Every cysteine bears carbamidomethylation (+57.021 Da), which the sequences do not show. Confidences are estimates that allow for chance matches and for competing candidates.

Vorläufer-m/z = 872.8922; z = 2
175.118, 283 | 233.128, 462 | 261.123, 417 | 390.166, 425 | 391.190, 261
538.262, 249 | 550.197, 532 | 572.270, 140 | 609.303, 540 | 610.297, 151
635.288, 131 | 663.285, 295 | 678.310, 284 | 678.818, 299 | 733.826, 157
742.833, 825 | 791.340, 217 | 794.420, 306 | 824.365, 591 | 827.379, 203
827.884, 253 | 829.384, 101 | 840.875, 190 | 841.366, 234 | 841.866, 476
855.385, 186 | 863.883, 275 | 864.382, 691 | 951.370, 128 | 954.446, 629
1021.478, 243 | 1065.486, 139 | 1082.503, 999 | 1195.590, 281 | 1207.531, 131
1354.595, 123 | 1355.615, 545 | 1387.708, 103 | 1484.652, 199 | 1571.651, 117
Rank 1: PYECIQCGKAFSER
Estimated confidence: near certain, 99%
Competing matches: none found
Molecular formula: C74H113N21O24S2 | Calculated monoisotopic mass: 1743.7709 Da | Mass error: -0.6 ppm | Order not fixed by the main ion series: G8-K9, S12-E13
Labelled peaks: 175.12 -> y1+ +R; 391.19 -> y3+ +SE; 538.26 -> y4+ +F; 609.30 -> y5+ +A; 794.42 -> y7+ +GK; 954.45 -> y8+ +C; 1082.50 -> y9+ +Q; 1195.59 -> y10+ +I; 1355.62 -> y11+ +C; 678.31 -> y11++; 1484.65 -> y12+ +E; 742.83 -> y12++; 824.37 -> y13++ +Y; 261.12 -> b2+ +PY; 390.17 -> b3+ +E; 550.20 -> b4+ +C; 663.29 -> b5+ +I; 791.34 -> b6+ +Q; 951.37 -> b7+ +C; 1207.53 -> b10+ +GKA; 1354.60 -> b11+ +F; 1065.49 -> y9-NH3+; 733.83 -> y12-H2O++; 233.13 -> a2+; 635.29 -> a5+; 863.88 -> precursor-H2O++; 864.38 -> precursor-NH3++; 678.82 -> y11++ M+1

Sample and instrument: The sample: run type: standard. Which fragmentation method? HCD. These are synthetic peptides, not a digest.